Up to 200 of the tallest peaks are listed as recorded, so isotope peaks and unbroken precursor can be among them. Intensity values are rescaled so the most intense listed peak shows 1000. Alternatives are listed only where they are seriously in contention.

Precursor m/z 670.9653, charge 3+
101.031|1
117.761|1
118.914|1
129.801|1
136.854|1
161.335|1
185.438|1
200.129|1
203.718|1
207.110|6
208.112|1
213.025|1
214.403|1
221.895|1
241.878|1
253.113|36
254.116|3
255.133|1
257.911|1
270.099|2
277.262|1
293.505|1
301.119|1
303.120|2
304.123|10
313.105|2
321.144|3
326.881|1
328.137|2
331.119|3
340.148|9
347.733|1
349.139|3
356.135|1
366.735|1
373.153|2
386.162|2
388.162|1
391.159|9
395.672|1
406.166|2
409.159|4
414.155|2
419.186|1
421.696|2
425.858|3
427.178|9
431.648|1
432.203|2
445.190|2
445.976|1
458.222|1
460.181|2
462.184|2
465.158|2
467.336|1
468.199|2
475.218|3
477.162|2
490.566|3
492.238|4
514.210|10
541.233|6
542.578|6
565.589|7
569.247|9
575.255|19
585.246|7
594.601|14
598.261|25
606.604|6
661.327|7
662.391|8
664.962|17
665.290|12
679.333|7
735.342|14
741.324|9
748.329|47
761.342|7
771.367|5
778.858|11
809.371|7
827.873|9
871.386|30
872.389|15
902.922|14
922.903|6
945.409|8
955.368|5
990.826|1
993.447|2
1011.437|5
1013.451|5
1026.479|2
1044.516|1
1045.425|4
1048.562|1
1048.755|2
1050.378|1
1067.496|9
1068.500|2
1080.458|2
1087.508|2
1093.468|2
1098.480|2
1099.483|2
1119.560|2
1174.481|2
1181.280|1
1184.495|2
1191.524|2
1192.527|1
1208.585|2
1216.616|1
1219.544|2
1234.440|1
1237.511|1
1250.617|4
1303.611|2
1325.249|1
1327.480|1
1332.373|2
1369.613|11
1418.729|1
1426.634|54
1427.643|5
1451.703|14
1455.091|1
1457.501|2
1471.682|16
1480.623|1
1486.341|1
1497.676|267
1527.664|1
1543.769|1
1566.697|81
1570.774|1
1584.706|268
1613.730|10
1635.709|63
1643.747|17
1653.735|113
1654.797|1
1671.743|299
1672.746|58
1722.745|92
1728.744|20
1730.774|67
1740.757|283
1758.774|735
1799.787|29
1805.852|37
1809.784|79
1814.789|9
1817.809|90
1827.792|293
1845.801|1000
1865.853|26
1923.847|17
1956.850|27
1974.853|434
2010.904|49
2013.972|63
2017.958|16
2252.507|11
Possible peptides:
  SGGFGARDYRQSSGASSSSF (confidence 99%)
PTMs: none | Molecular formula: C83H123N27O32 | Theoretical neutral mass: 2009.8827 Da | Error: -4.3 ppm | Matched intensity: 76% | From protein: ATP-dependent RNA helicase DDX3X (DDX3X, O00571) | Species: Homo sapiens | Observed mass: 2009.874 Da | Order not shown by the fragments: F4-G5, A6-D8, Y9-R10, Q11-S13
Peaks accounted for:
- 253.113: y2
- 340.148: y3
- 427.178: y4
- 514.210: y5
- 585.246: y6
- 1809.784: y17
- 1923.847: y19
- 406.166: b5
- 748.329: b8
- 1067.496: b10
- 1369.613: b13
- 1426.634: b14
- 1497.676: b15
- 1584.706: b16
- 1671.743: b17
- 1758.774: b18
- 1845.801: b19
- 388.162: b5-H2O
- 1480.623: b15-NH3
- 1566.697: b16-H2O
- 1653.735: b17-H2O
- 827.873: b17-NH3++
- 1740.757: b18-H2O
- 871.386: b18-NH3++
- 1827.792: b19-H2O
- 1643.747: a17
- 1730.774: a18
- 1817.809: a19
- 664.962: precursor-H2O+++
- 349.139: internal SSSS
- 254.116: y2 isotope
- 665.290: precursor-H2O+++ isotope
- 1068.500: b10 isotope
- 1427.643: b14 isotope
- 1672.746: b17 isotope

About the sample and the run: The sample under study is from Homo sapiens. The spectra come from peptides that were not subjected to protease digestion. Mass spectrometer used: Bruker Daltonics timsTOF series.